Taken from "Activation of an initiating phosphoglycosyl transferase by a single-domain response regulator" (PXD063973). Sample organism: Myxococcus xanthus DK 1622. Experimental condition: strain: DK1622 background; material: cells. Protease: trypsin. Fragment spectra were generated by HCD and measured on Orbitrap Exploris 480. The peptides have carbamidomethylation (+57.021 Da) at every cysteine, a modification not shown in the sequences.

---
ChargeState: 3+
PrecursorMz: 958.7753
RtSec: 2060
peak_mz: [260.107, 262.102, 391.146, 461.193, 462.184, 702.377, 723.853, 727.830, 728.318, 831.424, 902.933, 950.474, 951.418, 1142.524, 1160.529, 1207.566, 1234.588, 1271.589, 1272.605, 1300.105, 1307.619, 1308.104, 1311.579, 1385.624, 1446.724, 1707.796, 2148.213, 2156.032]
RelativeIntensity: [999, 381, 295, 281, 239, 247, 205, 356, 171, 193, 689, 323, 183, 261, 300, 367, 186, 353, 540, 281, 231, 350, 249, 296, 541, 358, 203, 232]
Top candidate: MQMALESVDHTAASIEEEAEKIQANE (confidence 0.90)
Monoisotopic mass: 2873.3059 Da
Precursor mass error: -0.6 ppm
Share of listed intensity explained: 55%
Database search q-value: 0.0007
Source protein: PspA/IM30 family protein (MXAN_5703, Q1D0I2)
Specificity: one end was not made by the enzyme
Ions assigned: b2 260.11, y2 262.10, b3 391.15, y4 461.19, b4 462.18, y6 702.38, b14-H2O++ 727.83, b14-NH3++ 728.32, y7 831.42, y10-H2O 1142.52, y10 1160.53, b22++ 1207.57, b23++ 1271.59, y24++ 1308.10, b13 1385.62